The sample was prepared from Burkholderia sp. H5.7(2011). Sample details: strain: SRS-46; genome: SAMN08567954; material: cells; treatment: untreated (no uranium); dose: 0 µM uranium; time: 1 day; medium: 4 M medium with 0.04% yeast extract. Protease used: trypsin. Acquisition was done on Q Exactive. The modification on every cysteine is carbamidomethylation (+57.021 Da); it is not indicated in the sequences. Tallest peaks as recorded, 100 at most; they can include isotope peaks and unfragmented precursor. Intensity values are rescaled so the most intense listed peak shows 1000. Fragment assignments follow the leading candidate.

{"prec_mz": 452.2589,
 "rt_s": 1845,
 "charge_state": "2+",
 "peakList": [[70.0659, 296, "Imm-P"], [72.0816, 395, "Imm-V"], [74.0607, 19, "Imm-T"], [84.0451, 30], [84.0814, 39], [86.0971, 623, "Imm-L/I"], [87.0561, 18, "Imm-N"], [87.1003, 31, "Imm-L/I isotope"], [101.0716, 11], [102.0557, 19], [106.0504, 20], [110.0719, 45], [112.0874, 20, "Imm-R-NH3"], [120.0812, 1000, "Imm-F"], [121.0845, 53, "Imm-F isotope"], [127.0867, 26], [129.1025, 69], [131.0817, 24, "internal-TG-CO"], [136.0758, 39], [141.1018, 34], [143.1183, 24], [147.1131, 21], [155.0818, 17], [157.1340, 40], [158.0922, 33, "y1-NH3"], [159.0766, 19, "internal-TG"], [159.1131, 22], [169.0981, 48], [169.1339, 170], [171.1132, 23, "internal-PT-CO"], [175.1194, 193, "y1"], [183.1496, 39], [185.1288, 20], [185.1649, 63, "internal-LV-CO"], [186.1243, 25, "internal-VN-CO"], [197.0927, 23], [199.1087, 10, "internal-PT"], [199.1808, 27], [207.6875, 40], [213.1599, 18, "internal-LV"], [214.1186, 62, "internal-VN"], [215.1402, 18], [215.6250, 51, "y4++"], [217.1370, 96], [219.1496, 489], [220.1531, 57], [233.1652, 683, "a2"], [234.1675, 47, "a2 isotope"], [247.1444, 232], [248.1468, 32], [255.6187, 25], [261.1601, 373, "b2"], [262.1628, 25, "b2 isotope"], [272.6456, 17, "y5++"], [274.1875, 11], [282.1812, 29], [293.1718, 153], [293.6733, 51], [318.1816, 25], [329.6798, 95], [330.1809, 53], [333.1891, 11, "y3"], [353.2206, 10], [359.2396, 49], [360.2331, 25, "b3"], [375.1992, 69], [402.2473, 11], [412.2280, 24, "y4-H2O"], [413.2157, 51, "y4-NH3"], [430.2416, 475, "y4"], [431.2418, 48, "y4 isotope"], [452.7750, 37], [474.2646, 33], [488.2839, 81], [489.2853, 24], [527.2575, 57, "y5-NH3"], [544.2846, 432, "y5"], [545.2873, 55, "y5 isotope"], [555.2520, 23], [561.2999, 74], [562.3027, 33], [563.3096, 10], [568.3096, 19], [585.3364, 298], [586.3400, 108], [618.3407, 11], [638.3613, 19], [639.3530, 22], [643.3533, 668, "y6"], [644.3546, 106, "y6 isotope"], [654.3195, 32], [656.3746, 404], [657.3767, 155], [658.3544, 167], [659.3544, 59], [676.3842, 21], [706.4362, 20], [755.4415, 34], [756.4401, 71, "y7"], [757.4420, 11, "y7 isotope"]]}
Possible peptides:
#1 FLVNPTGR (secure, 99%)
Elemental formula: C41H66N12O11 | Monoisotopic mass: 902.4974 Da | Intensity explained: 61% | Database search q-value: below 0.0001 | Measured neutral mass: 902.503 Da | Order not fixed by the main ion series: T6-G7